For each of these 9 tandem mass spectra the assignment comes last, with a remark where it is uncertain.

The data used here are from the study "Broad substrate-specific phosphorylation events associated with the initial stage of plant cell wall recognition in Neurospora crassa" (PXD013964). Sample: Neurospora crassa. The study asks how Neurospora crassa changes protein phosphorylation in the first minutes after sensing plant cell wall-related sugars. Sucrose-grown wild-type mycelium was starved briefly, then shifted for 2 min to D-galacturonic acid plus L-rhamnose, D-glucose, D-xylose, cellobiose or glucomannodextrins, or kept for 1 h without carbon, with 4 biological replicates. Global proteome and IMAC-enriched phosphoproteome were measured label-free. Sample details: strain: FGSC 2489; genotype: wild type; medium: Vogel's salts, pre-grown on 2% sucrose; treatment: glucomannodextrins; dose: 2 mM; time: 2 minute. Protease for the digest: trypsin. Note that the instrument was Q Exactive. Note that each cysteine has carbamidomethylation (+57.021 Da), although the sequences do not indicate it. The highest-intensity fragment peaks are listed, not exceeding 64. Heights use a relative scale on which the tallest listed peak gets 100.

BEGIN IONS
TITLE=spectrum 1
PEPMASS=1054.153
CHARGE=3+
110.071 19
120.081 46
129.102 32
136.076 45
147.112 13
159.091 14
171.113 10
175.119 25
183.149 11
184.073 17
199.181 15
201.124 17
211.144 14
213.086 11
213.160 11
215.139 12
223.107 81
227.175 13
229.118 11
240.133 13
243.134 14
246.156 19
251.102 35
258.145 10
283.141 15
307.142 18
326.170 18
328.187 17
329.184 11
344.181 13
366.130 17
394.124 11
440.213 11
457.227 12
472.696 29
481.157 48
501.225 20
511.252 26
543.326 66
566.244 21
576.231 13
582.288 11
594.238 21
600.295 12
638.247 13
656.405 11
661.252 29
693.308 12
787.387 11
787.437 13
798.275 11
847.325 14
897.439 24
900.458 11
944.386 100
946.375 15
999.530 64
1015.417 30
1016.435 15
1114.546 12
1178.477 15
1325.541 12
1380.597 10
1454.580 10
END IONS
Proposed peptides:
1. SYDDIVLDDTKDVLIEFYAPWCGHCK at M+1 | 99%
Protein: Protein disulfide-isomerase (NCU09223, Q7S399) | Position in protein: 364-389 | Taxon: Neurospora crassa | Measured neutral mass: 3159.437 Da (M+1 peak)
Peak assignments: y1+ 147.112, y2+ 307.142, y4+ 501.225, y5+ 661.252, y6+ 847.325, y7+ 944.386, y7++ 472.696, y8+ 1015.417, y9+ 1178.477, y10+ 1325.541, y11+ 1454.580, b2+ 251.102, b3+ 366.130, b4+ 481.157, b5+ 594.238, b6+ 693.308, b12+ 1380.597, y1-H2O+ 129.102, b5-H2O+ 576.231, a2+ 223.107, a5+ 566.244, int(LI-CO) 199.181, int(DI-CO) 201.124, int(IV) 213.160, int(IE-CO) 215.139, int(LI) 227.175, int(DI) 229.118, int(IE) 243.134, int(DIV) 328.187, int(YDD) 394.124, int(PWCGH) 638.247, int(PWCGHC) 798.275, imm. H 110.071, imm. F 120.081, imm. Y 136.076, imm. W 159.091

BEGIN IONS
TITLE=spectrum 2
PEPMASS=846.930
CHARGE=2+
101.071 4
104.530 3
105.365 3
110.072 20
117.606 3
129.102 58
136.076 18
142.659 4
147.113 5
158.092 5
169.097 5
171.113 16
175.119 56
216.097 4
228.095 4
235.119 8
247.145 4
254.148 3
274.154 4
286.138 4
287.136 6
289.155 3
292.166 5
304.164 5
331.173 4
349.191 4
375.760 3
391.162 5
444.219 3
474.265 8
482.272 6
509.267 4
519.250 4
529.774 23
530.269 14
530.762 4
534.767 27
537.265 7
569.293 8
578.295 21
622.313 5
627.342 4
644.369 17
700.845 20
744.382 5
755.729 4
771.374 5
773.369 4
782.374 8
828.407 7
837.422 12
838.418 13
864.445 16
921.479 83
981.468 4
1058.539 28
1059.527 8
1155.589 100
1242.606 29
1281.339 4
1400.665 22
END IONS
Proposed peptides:
1. KYGTSPHGGYGLGLER at M+1 | 99%
Protein: asparagine--tRNA ligase (NCU06457, Q7RYW2) | Position in protein: 539-554 | Taxon: Neurospora crassa | Measured neutral mass: 1691.845 Da (M+1 peak)
Peak assignments: y1+ 175.119, y2+ 304.164, y4+ 474.265, y6+ 644.369, y8+ 864.445, y9+ 921.479, y10+ 1058.539, y10++ 529.774, y11+ 1155.589, y11++ 578.295, y12+ 1242.606, y14+ 1400.665, y14++ 700.845, y15++ 782.374, b2+ 292.166, b3+ 349.191, b5+ 537.265, b7+ 771.374, b8+ 828.407, y1-NH3+ 158.092, y2-NH3+ 287.136, y6-NH3+ 627.342, y11-H2O++ 569.293, y15-H2O++ 773.369, b2-H2O+ 274.154, b3-H2O+ 331.173, b5-H2O+ 519.250, a5+ 509.267, parent-H2O++ 837.422, int(GL) 171.113, int(PH) 235.119, int(TSP) 286.138, imm. H 110.072, imm. Y 136.076

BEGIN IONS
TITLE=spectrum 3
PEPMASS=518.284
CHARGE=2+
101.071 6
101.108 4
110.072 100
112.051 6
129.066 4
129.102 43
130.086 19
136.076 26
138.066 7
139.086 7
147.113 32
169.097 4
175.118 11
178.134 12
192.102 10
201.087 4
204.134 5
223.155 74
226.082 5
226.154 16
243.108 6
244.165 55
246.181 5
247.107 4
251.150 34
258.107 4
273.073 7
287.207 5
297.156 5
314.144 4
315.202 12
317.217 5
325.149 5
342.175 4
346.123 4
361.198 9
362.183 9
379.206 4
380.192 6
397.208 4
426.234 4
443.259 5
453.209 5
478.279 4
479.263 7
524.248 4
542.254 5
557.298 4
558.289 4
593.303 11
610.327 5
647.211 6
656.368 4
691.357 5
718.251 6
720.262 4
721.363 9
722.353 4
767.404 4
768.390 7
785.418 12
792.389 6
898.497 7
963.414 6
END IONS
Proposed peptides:
1. HIQVN[Deamidated]QAPK | 75%
2. HIQ[Deamidated]VNQAPK | 20%
Protein: Large ribosomal subunit protein uL22 (rpl-17, Q9HE25) | Position in protein: 116-124 | Taxon: Neurospora crassa | Measured neutral mass: 1034.553 Da
Peak assignments, taking the likeliest candidate: y1+ 147.113, y2+ 244.165, y3+ 315.202, y4+ 443.259, y5+ 558.289, y7+ 785.418, y8+ 898.497, b2+ 251.150, b3+ 379.206, b4+ 478.279, b5+ 593.303, b5++ 297.156, b6+ 721.363, b7+ 792.389, y1-H2O+ 129.102, y1-NH3+ 130.086, y2-H2O+ 226.154, y4-NH3+ 426.234, y7-NH3+ 768.390, b3-H2O+ 361.198, b3-NH3+ 362.183, a2+ 223.155, int(AP) 169.097, imm. Q 101.071, imm. K 101.108, imm. H 110.072

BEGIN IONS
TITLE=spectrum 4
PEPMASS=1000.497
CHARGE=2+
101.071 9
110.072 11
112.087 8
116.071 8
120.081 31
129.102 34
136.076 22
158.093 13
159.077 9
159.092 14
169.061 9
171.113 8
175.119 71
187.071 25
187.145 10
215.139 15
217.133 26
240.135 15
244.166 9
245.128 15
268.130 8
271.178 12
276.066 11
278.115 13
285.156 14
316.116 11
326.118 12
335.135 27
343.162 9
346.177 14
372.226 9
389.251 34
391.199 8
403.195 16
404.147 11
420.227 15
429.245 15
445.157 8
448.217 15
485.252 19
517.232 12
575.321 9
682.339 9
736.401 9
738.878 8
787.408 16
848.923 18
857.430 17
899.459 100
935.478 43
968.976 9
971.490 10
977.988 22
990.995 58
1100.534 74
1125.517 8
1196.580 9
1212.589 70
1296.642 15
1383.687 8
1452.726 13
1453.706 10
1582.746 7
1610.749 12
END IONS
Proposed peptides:
1. EGVPFTRPTDYFAETLR at M+1 | 99%
Protein: Uncharacterized protein (NCU01257, Q1K6R5) | Position in protein: 240-256 | Taxon: Neurospora crassa | Measured neutral mass: 1998.979 Da (M+1 peak)
Peak assignments: y1+ 175.119, y3+ 389.251, y6+ 736.401, y7+ 899.459, y10+ 1212.589, y14++ 857.430, y16++ 935.478, b2+ 187.071, b7+ 787.408, b10+ 1100.534, b14+ 1610.749, y1-NH3+ 158.093, y2-NH3+ 271.178, y3-NH3+ 372.226, y14-NH3++ 848.923, b2-H2O+ 169.061, b3-H2O+ 268.130, a2+ 159.077, a14+ 1582.746, parent-H2O++ 990.995, int(TL-CO) 187.145, int(TL) 215.139, int(PF-CO) 217.133, int(PF) 245.128, int(PFT) 346.177, imm. R-NH3 112.087, imm. F 120.081, imm. Y 136.076

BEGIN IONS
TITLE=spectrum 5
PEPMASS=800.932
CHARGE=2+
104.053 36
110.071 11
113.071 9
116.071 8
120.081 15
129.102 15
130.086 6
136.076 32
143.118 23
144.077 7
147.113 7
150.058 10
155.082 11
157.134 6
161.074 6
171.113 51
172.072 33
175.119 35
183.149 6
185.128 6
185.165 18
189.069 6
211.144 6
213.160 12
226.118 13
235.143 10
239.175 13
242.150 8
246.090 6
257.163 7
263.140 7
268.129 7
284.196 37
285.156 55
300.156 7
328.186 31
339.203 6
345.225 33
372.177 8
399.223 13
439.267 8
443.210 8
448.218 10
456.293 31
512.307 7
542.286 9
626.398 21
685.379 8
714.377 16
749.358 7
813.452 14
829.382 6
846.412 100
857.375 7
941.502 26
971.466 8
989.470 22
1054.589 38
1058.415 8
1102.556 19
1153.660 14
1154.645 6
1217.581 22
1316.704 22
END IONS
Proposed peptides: no confident match
Measured neutral mass: 1599.849 Da

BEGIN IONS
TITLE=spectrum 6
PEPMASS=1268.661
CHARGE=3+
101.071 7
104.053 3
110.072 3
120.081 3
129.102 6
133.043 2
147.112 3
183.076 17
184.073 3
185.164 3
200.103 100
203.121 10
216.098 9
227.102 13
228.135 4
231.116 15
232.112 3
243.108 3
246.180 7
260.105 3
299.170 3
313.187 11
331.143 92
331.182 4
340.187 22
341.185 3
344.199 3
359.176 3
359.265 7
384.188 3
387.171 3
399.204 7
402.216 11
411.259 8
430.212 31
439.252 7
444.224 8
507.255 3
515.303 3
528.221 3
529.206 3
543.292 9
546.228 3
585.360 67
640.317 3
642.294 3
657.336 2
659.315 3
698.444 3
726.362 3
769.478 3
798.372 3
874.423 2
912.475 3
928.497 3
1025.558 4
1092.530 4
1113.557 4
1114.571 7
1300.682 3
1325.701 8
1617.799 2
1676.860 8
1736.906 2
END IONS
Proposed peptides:
1. AQMVINTCVALGVQNPIAMIHDVGAGGLSNALPELVK at M+3 | 40%
2. AQMVINTCVALGVQNPIAMIHDVGAGGLSN[Deamidated]ALPELVK at M+2 | 25%
3. AQMVINTCVALGVQN[Deamidated]PIAMIHDVGAGGLSNALPELVK at M+2 | 15%
4. AQMVINTCVALGVQ[Deamidated]NPIAMIHDVGAGGLSNALPELVK at M+2 | 5%
Protein: Phosphoribosylformylglycinamidine synthase (NCU08685, Q7S8V0) | Position in protein: 490-526 | Taxon: Neurospora crassa | Measured neutral mass: 3802.961 Da (M+3 peak)
Peak assignments, taking the likeliest candidate: y1+ 147.112, y2+ 246.180, y3+ 359.265, y5+ 585.360, y6+ 698.444, y7+ 769.478, y26++ 1300.682, b2+ 200.103, b3+ 331.143, b4+ 430.212, b5+ 543.292, b6+ 657.336, y1-H2O+ 129.102, b2-NH3+ 183.076, b6-NH3+ 640.317, a4+ 402.216, a5+ 515.303, int(MV-CO) 203.121, int(NT) 216.098, int(PE) 227.102, int(IN) 228.135, int(MV) 231.116, int(QM-CO) 232.112, int(QN) 243.108, int(QM) 260.105, int(NAL) 299.170, int(LPE) 340.187, int(MVI) 344.199, int(QMV) 359.176, int(PELV) 439.252, int(CVAL) 444.224, imm. Q 101.071, imm. M 104.053, imm. H 110.072, imm. C(cam) 133.043

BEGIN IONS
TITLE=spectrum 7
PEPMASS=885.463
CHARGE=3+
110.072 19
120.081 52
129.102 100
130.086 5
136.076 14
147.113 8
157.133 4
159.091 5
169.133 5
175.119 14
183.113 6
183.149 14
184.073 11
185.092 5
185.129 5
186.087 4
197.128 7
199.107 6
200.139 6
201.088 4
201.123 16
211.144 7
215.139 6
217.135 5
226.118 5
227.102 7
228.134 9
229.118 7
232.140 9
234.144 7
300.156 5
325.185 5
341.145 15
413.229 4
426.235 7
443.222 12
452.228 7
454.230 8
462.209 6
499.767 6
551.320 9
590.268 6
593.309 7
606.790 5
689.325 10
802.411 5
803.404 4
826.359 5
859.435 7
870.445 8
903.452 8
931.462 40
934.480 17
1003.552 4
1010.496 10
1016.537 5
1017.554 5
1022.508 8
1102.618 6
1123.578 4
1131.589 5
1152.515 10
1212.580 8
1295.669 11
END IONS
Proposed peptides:
1. DLKPENILLDANGHIALCDFGLSK at M+1 | 65%
2. DLKPENILLDAN[Deamidated]GHIALCDFGLSK | 15%
Measured neutral mass: 2653.367 Da (M+1 peak)
Peak assignments, taking the likeliest candidate: y1+ 147.113, y2+ 234.144, y5+ 551.320, y9+ 1010.496, y10+ 1123.578, b2+ 229.118, y1-H2O+ 129.102, y1-NH3+ 130.086, a2+ 201.123, int(LDA) 300.156, int(PEN) 341.145, int(PENI) 454.230, imm. H 110.072, imm. F 120.081

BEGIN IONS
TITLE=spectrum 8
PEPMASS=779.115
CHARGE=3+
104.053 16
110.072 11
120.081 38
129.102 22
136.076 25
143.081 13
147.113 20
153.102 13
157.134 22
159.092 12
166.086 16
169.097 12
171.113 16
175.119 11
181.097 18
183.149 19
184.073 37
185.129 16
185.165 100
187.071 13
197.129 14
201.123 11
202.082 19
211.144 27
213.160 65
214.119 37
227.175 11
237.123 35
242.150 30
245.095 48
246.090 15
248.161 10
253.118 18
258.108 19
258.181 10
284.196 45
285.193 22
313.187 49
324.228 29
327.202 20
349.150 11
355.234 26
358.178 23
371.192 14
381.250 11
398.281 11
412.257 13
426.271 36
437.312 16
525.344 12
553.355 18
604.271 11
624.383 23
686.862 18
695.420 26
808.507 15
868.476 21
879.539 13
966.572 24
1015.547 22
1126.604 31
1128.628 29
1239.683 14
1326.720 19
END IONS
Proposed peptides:
1. IVAAAVLAGELSLCSALAAGHLVK at M+1 | 99%
Protein: 3-hydroxy-3-methylglutaryl coenzyme A reductase (NCU00712, Q7SET4) | Position in protein: 1108-1131 | Taxon: Neurospora crassa | Measured neutral mass: 2334.323 Da (M+1 peak)
Peak assignments: y1+ 147.113, y6+ 624.383, y7+ 695.420, y8+ 808.507, y9+ 879.539, y10+ 966.572, y11+ 1126.604, y12+ 1239.683, y13+ 1326.720, b2+ 213.160, b3+ 284.196, b4+ 355.234, b5+ 426.271, b6+ 525.344, y1-H2O+ 129.102, a2+ 185.165, int(AAA) 214.119, int(VAA) 242.150, int(AGE) 258.108, int(VAAA) 313.187, int(ALAA) 327.202, int(LAGE) 371.192, imm. H 110.072

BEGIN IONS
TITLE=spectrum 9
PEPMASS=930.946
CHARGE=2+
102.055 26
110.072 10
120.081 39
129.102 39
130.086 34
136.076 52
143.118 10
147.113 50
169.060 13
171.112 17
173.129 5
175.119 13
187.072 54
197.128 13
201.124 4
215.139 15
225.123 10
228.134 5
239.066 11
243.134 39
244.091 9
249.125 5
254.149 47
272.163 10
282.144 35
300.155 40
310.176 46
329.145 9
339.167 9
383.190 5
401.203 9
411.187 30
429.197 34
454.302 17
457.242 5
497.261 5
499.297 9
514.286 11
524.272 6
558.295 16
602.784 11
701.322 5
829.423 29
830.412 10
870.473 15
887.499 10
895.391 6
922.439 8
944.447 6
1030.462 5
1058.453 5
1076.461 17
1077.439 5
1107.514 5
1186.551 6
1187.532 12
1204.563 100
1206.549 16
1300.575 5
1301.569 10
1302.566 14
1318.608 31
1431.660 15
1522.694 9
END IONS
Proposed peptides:
1. EGIELNPYDRDTFYK at M+1 | 99%
Protein: 12-oxophytodienoate reductase 1 (mig-3, Q7RWB4) | Position in protein: 341-355 | Taxon: Neurospora crassa | Measured neutral mass: 1859.877 Da (M+1 peak)
Peak assignments: y1+ 147.113, y2+ 310.176, y3+ 457.242, y4+ 558.295, y6+ 829.423, y7+ 944.447, y8+ 1107.514, y9+ 1204.563, y9++ 602.784, y10+ 1318.608, b2+ 187.072, b3+ 300.155, b4+ 429.197, y1-H2O+ 129.102, y1-NH3+ 130.086, y9-H2O+ 1186.551, y9-NH3+ 1187.532, y10-NH3+ 1301.569, b2-H2O+ 169.060, b3-H2O+ 282.144, b4-H2O+ 411.187, b5-H2O+ 524.272, a1+ 102.055, a3+ 272.163, a4+ 401.203, int(GI-CO) 143.118, int(GI) 171.112, int(IE-CO) 215.139, int(IE-H2O) 225.123, int(LN) 228.134, int(IE) 243.134, int(TF) 249.125, imm. F 120.081, imm. Y 136.076, y10-NH3+ M+1 1302.566